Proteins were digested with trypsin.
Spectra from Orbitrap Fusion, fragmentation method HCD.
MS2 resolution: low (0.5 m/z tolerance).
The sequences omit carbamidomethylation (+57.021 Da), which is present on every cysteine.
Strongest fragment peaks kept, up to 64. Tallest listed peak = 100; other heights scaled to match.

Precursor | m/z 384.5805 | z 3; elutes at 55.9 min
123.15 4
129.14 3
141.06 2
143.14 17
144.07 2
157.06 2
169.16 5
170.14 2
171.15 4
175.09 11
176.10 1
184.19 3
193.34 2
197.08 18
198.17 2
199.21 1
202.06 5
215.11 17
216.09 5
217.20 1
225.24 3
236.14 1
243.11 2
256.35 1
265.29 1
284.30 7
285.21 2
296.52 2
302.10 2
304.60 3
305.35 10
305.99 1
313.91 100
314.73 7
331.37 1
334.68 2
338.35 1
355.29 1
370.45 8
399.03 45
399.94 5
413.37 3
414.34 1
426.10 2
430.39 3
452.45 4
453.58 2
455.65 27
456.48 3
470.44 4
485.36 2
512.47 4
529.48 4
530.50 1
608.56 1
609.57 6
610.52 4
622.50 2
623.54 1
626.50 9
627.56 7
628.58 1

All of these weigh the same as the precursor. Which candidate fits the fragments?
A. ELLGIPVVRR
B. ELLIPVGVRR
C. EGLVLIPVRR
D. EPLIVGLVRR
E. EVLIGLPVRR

The answer is A. Count of matched b and y ions: 14 for A, 7 for B, 6 for C, 6 for D and 6 for E.

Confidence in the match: 99%
Ion assignments:
* 175.09 = y1
* 215.11 = a2
* 225.24 = b2-H2O
* 243.11 = b2
* 313.91 = y5 2+
* 370.45 = y6 2+
* 399.03 = y7 2+
* 430.39 = y3
* 455.65 = y8 2+
* 529.48 = y4
* 530.50 = y4 13C
* 626.50 = y5